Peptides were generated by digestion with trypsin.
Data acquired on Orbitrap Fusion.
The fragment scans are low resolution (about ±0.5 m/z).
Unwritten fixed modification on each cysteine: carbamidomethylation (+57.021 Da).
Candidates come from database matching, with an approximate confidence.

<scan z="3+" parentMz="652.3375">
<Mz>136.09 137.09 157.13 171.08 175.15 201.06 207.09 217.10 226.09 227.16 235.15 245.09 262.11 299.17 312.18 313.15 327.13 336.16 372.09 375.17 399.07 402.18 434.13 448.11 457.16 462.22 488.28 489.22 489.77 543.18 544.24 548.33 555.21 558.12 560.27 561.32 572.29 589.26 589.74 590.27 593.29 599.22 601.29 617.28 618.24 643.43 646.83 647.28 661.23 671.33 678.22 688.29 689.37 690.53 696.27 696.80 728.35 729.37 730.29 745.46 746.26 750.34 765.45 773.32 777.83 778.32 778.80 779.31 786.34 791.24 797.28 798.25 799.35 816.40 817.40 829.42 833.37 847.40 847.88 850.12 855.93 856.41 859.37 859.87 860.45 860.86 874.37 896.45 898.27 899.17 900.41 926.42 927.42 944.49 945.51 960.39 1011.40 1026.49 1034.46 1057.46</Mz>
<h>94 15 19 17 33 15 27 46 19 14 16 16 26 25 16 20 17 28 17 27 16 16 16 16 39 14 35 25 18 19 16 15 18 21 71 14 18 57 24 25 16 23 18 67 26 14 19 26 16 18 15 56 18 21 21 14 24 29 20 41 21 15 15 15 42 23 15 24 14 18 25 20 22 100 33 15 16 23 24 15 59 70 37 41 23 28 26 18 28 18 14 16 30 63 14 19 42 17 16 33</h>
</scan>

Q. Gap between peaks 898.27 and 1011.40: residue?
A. The spacing of 113.13 matches leucine or isoleucine (L/I), whose residue mass is 113.08.

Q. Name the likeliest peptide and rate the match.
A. DENGRPQTLQAQELLSR, 99%

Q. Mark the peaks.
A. {"y1": 175.15, "y2": 262.11, "y3": 375.17, "y4": 488.28, "y5": 617.28, "y6": 745.46, "y7": 816.40, "y8": 944.49, "y9": 1057.46, "y15++": 856.41, "b5": 572.29, "b7": 797.28, "b8": 898.27, "b9": 1011.40, "y6-NH3": 728.35, "b5-NH3": 555.21, "b7-H2O": 779.31, "a2": 217.10, "b2 or y2-NH3": 245.09, "b4-NH3 or b7++": 399.07, "y7-NH3 or y14++": 799.35, "y5 isotope": 618.24, "y7 isotope": 817.40, "b8 isotope": 899.17, "y8 isotope": 945.51}

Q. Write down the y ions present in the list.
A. y1, y2, y3, y4, y5, y6, y7, y8, y9 and y15.

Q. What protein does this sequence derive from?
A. Peptide deformylase (def, Q117U9), residues 129 to 145.